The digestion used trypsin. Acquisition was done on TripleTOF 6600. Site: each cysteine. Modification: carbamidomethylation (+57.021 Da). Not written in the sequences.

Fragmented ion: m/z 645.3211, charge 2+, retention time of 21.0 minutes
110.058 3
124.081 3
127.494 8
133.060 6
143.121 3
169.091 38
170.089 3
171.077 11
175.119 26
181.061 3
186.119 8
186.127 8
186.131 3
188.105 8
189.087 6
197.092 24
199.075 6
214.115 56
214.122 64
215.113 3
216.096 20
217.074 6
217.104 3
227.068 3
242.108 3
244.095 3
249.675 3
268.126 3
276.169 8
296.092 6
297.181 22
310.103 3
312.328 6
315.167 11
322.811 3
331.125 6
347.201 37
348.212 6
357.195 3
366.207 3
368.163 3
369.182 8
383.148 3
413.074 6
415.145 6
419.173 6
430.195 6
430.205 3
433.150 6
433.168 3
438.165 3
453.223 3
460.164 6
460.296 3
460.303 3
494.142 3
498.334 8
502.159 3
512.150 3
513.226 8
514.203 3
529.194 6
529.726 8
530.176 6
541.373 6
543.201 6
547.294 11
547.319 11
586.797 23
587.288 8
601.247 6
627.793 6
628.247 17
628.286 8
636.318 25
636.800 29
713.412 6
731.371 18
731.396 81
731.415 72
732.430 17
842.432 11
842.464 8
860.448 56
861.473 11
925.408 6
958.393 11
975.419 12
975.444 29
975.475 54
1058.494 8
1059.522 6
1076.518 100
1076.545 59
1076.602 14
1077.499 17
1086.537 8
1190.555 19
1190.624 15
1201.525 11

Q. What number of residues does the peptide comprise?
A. The peptide is 12 residues long.

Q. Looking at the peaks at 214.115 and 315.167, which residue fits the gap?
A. A difference of 101.052 is observed; it matches threonine (T), residue mass 101.048.

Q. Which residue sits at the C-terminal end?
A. Arginine, i.e. R.

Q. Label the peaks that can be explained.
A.
y10	1076.518
y7	731.396
b2	214.115
y8	860.448
y9	975.475
y3	347.201
p-NH3^2	636.800
y1	175.119
p-H2O^2	636.318
b2-NH3	197.092
internal-NT	216.096
y11	1190.555
b6-H2O	628.247
b3	315.167
y5	547.319
y8-H2O	842.432
a2	186.127
internal-NT-CO	188.105
y2	276.169
y10-H2O	1058.494
internal-NTD	331.125
b4	430.195
internal-TDES	433.150
internal-NTDE	460.164
b9-H2O	925.408
y7-H2O^2	357.195
y7^2	366.207
y4	460.296

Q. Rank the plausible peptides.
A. VNTDESPSIATR - very high

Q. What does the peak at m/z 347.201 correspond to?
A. For m/z 347.201, the assignment is y3: the last 3 residues (ATR), charge 1+.